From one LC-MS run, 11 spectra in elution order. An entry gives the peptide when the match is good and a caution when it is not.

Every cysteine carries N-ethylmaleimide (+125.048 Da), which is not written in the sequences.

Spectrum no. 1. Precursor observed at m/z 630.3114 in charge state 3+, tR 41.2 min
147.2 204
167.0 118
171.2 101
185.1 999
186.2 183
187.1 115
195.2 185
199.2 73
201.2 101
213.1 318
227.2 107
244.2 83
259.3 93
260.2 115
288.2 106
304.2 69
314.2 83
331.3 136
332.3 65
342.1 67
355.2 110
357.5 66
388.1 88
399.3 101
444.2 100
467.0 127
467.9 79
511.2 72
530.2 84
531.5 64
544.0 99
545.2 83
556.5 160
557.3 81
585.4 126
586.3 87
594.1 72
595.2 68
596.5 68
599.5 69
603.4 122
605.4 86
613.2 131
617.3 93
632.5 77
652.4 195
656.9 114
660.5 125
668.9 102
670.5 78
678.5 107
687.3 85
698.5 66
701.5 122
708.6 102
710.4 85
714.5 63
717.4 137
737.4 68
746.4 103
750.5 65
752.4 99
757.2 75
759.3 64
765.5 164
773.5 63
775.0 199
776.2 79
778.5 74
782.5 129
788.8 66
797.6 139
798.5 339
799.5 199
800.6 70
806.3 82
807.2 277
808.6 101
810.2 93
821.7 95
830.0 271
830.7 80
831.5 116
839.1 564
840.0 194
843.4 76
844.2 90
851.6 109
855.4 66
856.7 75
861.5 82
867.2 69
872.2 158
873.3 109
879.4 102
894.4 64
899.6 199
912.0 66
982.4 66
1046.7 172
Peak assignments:
y1	147.2
a2	185.1
b2-H2O	195.2
b2	213.1
y2	260.2
a3 or y3-NH3	314.2
y3	331.3
b3	342.1
y4	444.2
a6	687.3
y6	701.5
y7	798.5
y7 iso1	799.5
y14^2+	839.1
b7	843.4
b15^2+	872.2
y8	899.6
y9	1046.7
Possible identities:
- (ac)-AVEEEDKM(ox)TPEQLAIK [good]
Error: -0.6 ppm | Cleavages seen: 10 of 15 | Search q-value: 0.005 | Order not shown by the fragments: A1-V2, E4-K7, E11-Q12

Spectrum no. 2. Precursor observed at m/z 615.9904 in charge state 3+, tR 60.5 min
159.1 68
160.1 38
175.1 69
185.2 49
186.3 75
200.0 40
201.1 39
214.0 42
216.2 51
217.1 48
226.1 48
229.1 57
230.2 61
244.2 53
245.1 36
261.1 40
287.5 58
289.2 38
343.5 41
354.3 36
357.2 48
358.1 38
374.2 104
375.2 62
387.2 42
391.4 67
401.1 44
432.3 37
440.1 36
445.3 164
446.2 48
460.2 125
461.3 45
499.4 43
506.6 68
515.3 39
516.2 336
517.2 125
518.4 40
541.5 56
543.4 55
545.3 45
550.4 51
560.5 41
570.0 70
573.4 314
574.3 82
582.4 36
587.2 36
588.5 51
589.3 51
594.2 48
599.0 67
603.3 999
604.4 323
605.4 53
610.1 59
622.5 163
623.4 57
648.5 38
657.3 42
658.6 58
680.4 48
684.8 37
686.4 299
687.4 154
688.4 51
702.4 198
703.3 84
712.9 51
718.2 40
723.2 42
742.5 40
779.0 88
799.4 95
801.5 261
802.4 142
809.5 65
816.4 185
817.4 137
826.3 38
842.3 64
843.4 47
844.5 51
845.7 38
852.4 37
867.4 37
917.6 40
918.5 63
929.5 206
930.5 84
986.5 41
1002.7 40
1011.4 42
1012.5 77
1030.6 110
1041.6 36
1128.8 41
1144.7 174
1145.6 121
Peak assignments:
y1	175.1
y3-NH3	357.2
y3	374.2
y4	445.3
y4 iso1	446.2
b3	460.2
b3 iso1	461.3
y5	516.2
y5 iso1	517.2
b4	573.4
b4 iso1	574.3
y6	603.3
y6 iso1	604.4
b10^2+	622.5
b5	686.4
b5 iso1	687.4
y7	702.4
y7 iso1	703.3
y8-NH3	799.4
b6	801.5
b6 iso1	802.4
y8	816.4
y9	917.6
b7	929.5
b7 iso1	930.5
b8	1030.6
b9	1144.7
b9 iso1	1145.6
Possible identities:
- (ac)-RNFILDQTNVSAAAQR [fair]

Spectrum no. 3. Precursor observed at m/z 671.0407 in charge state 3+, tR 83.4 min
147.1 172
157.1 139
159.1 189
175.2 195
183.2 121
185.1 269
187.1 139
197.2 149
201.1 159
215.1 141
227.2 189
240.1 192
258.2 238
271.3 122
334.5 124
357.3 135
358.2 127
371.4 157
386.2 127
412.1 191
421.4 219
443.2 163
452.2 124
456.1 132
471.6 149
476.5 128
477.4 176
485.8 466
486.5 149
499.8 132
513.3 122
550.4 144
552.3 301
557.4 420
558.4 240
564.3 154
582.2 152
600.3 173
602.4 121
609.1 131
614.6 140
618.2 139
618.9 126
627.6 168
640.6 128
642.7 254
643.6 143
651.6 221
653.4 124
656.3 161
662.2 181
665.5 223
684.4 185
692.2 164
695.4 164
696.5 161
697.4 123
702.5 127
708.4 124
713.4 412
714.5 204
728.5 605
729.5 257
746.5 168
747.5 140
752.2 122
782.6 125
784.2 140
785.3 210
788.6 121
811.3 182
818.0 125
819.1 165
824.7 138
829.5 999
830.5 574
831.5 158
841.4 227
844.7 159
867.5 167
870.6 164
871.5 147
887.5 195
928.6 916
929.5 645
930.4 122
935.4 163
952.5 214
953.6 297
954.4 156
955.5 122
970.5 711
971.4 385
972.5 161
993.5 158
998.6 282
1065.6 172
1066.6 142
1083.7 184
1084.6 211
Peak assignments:
y1	147.1
b2-H2O	240.1
b2	258.2
b3 or b6^2+	357.3
b7^2+	421.4
b8^2+	485.8
y5	557.4
b5	600.3
b6-H2O	695.4
b6	713.4
b6 iso1	714.5
y7	728.5
y7 iso1	729.5
y8	829.5
y8 iso1	830.5
b7	841.4
y9	928.6
y9 iso1	929.5
b8-H2O	952.5
b8	970.5
b8 iso1	971.4
Possible identities:
- (ac)-SKVDQIQEIVTGNPTVIK [good]
Error: +0.3 ppm | Cleavages seen: 10 of 17 | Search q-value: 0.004 | Order not shown by the fragments: S1-K2, V3-Q5, G12-N13, P14-I17

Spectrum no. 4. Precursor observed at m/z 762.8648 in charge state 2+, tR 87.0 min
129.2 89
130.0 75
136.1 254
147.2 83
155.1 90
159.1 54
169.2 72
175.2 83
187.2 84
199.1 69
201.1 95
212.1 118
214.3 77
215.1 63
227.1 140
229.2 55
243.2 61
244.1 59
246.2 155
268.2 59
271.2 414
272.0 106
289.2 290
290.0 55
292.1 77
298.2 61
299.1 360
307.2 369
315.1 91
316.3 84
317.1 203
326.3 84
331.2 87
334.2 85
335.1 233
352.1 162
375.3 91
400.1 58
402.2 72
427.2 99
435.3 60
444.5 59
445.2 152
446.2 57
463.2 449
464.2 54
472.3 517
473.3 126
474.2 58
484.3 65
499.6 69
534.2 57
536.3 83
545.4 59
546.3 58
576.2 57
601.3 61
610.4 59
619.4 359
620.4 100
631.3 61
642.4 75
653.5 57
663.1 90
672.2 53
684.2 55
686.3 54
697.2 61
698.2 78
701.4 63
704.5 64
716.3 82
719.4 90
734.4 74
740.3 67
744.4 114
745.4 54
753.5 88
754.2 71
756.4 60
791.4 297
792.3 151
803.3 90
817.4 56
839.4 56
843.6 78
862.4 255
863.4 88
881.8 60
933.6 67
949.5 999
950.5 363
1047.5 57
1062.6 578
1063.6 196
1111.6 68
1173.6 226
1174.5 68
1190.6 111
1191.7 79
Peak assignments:
y1-H2O	129.2
imm Y	136.1
y1	147.2
y2-NH3	229.2
y2	246.2
a2	307.2
b2-H2O	317.1
b2	335.1
y3	375.3
a3	435.3
b3-H2O	445.2
b3	463.2
b3 iso1	464.2
y4	472.3
y4 iso1	473.3
b4	576.2
y5-H2O	601.3
y5	619.4
y5 iso1	620.4
b6-H2O	716.3
y7 or b7	791.4
y8	862.4
y8 iso1	863.4
y9	949.5
y9 iso1	950.5
y10	1062.6
y10 iso1	1063.6
y11	1190.6
y11 iso1	1191.7
Possible identities:
- (ac)-EYQISAGDFPEVK [fair]

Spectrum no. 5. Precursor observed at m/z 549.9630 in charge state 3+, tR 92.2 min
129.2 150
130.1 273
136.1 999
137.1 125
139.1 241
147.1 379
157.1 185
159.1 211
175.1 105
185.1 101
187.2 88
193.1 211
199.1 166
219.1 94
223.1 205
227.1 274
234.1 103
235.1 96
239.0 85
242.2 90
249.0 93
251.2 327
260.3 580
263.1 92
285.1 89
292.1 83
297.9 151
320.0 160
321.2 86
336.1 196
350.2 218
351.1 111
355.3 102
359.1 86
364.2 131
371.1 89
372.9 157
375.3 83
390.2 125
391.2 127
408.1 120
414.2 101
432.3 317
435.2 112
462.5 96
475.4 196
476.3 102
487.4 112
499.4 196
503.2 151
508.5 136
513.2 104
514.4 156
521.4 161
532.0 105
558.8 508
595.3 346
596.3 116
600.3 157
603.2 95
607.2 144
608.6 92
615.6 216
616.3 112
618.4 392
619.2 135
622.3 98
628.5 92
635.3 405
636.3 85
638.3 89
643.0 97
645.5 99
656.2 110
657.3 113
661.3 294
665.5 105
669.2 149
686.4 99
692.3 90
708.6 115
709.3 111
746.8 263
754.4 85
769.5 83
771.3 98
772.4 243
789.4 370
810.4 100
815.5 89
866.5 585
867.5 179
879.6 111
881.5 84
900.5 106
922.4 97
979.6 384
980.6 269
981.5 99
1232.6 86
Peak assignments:
y1-NH3	130.1
imm Y	136.1
b2-H2O	139.1
y1	147.1
b2	157.1
y2-H2O	242.2
y2	260.3
a3	292.1
y3	375.3
y4	432.3
y10^2+	558.8
y5	595.3
y5 iso1	596.3
y11^2+	615.6
y8	866.5
y8 iso1	867.5
y9	979.6
y9 iso1	980.6
Possible identities:
- (ac)-GGYVLHIGTIYGDLK [good]
Error: +0.2 ppm | Cleavages seen: 10 of 14 | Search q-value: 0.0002 | Order not shown by the fragments: G1-G2, Y3-V4, G8-I10

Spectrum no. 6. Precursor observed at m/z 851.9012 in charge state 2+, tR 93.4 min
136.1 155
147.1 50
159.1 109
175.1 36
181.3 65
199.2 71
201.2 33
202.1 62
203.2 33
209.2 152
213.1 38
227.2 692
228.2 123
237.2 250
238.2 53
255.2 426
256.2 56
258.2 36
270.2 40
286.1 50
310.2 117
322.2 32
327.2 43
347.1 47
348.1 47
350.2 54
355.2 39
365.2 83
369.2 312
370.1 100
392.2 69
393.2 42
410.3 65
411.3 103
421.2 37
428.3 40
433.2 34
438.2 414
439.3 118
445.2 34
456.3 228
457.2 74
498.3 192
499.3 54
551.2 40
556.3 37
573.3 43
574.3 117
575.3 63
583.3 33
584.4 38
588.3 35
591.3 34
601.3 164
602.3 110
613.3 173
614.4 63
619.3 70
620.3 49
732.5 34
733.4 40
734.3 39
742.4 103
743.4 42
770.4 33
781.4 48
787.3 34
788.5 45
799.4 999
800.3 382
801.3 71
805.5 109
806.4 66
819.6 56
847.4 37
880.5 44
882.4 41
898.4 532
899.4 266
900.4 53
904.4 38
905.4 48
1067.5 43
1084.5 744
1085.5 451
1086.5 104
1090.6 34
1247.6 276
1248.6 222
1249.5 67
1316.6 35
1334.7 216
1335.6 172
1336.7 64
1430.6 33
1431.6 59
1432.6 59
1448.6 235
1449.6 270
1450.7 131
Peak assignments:
imm Y	136.1
y1	147.1
imm W	159.1
a2	227.2
b2-H2O	237.2
b2	255.2
y2	310.2
b3	369.2
b3 iso1	370.1
y3	411.3
a4	428.3
b4-H2O	438.2
b4	456.3
b4 iso1	457.2
y4	498.3
y4 iso1	499.3
a5	591.3
b5-H2O	601.3
y5	613.3
y5 iso1	614.4
b5	619.3
y6	742.4
y6 iso1	743.4
b6-H2O	787.3
b6-NH3	788.5
y7	799.4
y7 iso1	800.3
b6	805.5
b6 iso1	806.4
y8-H2O	880.5
y8	898.4
y8 iso1	899.4
b7	904.4
y9-NH3	1067.5
y9	1084.5
y9 iso1	1085.5
b9	1090.6
y10	1247.6
y10 iso1	1248.6
y11-H2O	1316.6
y11	1334.7
y11 iso1	1335.6
y12-H2O	1430.6
y12-NH3	1431.6
y12-NH3 iso1	1432.6
y12	1448.6
Possible identities:
- (ac)-VLNSYWVGEDSTYK [tentative]

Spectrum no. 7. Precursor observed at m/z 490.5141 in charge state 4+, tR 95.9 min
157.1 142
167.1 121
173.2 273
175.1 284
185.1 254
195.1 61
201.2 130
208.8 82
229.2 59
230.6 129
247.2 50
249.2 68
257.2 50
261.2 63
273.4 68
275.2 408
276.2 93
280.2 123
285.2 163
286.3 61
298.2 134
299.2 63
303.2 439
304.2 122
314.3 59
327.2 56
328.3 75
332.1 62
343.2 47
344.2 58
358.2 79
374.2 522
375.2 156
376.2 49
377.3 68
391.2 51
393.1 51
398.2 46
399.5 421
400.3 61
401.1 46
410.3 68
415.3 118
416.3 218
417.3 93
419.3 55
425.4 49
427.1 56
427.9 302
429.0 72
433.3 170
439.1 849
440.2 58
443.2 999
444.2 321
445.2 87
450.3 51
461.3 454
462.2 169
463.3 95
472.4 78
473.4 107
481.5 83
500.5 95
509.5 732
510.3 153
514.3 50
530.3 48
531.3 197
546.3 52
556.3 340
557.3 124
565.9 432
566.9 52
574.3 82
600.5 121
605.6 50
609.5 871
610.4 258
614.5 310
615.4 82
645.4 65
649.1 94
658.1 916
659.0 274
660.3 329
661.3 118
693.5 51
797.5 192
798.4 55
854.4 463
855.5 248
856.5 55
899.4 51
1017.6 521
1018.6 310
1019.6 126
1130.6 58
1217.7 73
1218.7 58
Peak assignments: -
Possible identities: not identified

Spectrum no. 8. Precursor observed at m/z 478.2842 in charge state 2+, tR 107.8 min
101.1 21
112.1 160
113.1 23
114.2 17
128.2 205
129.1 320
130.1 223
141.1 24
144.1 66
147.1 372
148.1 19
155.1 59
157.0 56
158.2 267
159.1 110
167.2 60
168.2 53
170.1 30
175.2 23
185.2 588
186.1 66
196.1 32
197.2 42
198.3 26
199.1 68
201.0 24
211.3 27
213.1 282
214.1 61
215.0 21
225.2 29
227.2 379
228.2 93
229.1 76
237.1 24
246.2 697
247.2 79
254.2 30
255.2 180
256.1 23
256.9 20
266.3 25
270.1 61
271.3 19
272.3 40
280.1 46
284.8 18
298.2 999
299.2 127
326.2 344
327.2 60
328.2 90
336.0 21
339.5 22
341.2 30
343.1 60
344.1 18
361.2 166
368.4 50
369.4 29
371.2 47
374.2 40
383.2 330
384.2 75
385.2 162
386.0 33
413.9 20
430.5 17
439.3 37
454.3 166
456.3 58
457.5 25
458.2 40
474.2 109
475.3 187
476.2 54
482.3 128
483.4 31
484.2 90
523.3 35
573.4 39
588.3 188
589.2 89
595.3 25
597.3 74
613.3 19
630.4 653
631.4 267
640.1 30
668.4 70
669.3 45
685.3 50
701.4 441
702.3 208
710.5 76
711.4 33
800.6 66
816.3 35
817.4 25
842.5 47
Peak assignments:
a1	112.1
y1-H2O	129.1
y1	147.1
imm W	159.1
y2	246.2
a2	298.2
b2	326.2
y3	361.2
b3	383.2
b3 iso1	384.2
y4-H2O	456.3
y4	474.2
b4	482.3
b4 iso1	483.4
y5	573.4
b5	595.3
y6-NH3	613.3
y6	630.4
y6 iso1	631.4
b6	710.5
b6 iso1	711.4
Possible identities:
- (+26)-LWGVIDVK [good]
Error: -0.0 ppm | Cleavages seen: 6 of 7 | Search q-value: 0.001 | Order not shown by the fragments: L1-W2

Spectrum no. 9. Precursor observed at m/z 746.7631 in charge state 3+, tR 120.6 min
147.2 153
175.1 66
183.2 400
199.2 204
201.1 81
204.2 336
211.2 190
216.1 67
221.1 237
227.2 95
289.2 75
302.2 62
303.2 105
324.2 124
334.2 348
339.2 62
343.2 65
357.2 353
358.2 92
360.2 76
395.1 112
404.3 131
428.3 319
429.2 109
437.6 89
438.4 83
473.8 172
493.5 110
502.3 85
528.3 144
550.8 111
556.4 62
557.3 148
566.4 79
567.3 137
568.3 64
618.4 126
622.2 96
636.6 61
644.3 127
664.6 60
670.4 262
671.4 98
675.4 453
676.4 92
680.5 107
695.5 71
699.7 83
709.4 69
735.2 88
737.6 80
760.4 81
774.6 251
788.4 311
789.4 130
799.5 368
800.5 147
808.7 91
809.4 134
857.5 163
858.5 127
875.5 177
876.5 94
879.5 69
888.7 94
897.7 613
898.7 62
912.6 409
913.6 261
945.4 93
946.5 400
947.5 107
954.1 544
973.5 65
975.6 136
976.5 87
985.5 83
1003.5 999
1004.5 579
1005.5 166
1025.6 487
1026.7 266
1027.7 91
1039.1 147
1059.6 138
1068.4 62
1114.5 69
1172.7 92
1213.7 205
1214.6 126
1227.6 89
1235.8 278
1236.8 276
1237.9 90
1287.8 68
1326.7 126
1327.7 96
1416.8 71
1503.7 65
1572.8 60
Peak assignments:
y1	147.2
y3-H2O	339.2
y3	357.2
y3 iso1	358.2
y4	428.3
y4 iso1	429.2
b8^2+	502.3
b4	528.3
b9^2+	550.8
y5	557.3
y11^2+	618.4
y6	670.4
y6 iso1	671.4
b5	675.4
b5 iso1	676.4
a6	760.4
b6	788.4
b6 iso1	789.4
y7	799.5
y7 iso1	800.5
b7-H2O	857.5
b7	875.5
b7 iso1	876.5
y8	912.6
y8 iso1	913.6
a8	975.6
b8-H2O	985.5
b8	1003.5
b8 iso1	1004.5
y9	1025.6
y9 iso1	1026.7
b10	1213.7
b10 iso1	1214.6
y11	1235.8
b11	1326.7
b11 iso1	1327.7
Possible identities:
- (ac)-SREIFLSQPILLELEAPLK [tentative]

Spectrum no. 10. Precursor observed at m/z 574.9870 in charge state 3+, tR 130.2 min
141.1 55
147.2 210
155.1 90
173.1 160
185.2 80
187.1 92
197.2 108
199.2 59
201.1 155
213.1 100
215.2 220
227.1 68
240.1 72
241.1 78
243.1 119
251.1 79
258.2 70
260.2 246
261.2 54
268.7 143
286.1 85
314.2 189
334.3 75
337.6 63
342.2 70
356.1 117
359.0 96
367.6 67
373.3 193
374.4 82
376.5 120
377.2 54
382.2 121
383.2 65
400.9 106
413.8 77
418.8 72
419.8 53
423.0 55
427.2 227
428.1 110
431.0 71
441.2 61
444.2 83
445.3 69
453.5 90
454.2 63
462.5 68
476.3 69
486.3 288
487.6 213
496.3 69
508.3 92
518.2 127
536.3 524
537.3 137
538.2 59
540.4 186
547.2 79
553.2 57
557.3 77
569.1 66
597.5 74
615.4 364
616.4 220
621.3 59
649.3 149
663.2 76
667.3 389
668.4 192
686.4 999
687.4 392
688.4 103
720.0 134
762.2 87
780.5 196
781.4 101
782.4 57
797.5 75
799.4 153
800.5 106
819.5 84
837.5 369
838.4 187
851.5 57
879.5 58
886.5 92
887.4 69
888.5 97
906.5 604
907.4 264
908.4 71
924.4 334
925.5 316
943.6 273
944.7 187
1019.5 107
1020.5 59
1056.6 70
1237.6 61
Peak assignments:
y1	147.2
y3^2+ or a2	187.1
b2-H2O	197.2
b2	215.2
a3	258.2
y2	260.2
b5^2+	268.7
b3	286.1
b6^2+	334.3
y3	373.3
y4	486.3
a5	508.3
b5-H2O	518.2
b5	536.3
b5 iso1	537.3
y5-H2O	597.5
y5	615.4
b6-H2O	649.3
b6	667.3
b6 iso1	668.4
y6	686.4
y6 iso1	687.4
y7	799.4
b8	837.5
b8 iso1	838.4
y8	886.5
b9-H2O	906.5
b9-H2O iso1	907.4
b9	924.4
y9	943.6
y9 iso1	944.7
b10-H2O	1019.5
b10-H2O iso1	1020.5
y10	1056.6
b12	1237.6
Possible identities:
- (ac)-DGALHMIGSLAEILLK [tentative]

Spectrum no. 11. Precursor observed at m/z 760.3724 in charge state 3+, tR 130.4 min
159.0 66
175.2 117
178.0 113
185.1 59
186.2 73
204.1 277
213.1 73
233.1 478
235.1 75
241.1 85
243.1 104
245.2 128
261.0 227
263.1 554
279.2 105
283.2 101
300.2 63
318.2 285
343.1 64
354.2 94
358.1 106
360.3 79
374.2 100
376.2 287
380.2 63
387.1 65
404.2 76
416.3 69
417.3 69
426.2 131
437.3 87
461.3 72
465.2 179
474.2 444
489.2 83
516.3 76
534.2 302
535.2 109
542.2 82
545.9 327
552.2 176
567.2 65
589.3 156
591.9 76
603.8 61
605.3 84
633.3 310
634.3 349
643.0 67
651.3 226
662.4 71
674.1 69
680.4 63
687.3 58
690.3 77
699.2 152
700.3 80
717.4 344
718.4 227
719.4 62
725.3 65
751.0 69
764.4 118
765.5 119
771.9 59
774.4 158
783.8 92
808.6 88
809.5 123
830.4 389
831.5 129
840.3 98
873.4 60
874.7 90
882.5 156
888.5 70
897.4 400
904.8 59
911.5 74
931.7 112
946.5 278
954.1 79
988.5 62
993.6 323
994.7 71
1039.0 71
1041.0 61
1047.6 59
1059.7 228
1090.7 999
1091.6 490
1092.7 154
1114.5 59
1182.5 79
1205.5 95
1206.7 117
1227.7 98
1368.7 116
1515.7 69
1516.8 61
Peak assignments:
y1	175.2
a2	233.1
b2-H2O	243.1
b2	261.0
b3-H2O	300.2
b3	318.2
y3	417.3
b4	465.2
y4	474.2
b5-H2O	534.2
b5-H2O iso1	535.2
y9^2+	545.9
b5	552.2
y5	589.3
y10^2+	603.8
b6-H2O	633.3
b6	651.3
y6	717.4
b12^2+	725.3
b7	764.4
y7	830.4
y7 iso1	831.5
b8	911.5
b17^2+	988.5
y8	993.6
y8 iso1	994.7
y9	1090.7
y9 iso1	1091.6
y10	1205.5
y11	1368.7
y12	1515.7
y12 iso1	1516.8
Possible identities:
- (ac)-AFGFSVIFYDPYLQDGIER [good]
Error: +0.3 ppm | Cleavages seen: 17 of 18 | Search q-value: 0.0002 | Order not shown by the fragments: A1-F2

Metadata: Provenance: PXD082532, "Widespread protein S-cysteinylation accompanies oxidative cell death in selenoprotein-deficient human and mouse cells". Organisms in this study: Homo sapiens and Mus musculus. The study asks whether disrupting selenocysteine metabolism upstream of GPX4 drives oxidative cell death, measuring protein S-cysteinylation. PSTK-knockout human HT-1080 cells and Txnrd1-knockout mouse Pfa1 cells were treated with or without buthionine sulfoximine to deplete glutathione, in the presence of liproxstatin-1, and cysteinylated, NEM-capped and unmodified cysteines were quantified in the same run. Experimental condition: extract: in-gel tryptic digest. Protein digestion was performed with trypsin. Recorded with HCD fragmentation (instrument: Orbitrap Fusion Lumos). Expect fragment mass errors of up to 0.5 m/z.